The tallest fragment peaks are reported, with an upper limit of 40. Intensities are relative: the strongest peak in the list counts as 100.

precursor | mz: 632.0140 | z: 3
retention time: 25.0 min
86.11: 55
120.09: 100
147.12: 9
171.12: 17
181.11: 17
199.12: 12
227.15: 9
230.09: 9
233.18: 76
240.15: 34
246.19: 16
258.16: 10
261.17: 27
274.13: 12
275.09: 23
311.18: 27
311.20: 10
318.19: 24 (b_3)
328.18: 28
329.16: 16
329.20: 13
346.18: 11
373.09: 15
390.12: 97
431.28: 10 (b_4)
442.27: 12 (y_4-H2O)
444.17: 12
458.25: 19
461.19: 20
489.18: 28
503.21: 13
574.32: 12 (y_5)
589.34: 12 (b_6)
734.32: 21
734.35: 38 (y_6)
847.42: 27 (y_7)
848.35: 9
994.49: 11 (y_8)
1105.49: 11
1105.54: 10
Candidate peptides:
  FLGLSALPTFIC[Carbamidomethyl]NDVVK (prob. 0.90)
Molecular formula: C88H140N20O24S
Neutral mass: 1893.020 Da
Residues the ladder does not order: F1-G3, S5-A6, L7-T9, N13-K17

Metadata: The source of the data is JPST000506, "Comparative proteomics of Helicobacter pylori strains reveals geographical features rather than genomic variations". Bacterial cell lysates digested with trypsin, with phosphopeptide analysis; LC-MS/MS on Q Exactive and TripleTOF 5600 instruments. Peptides were produced with trypsin as the protease.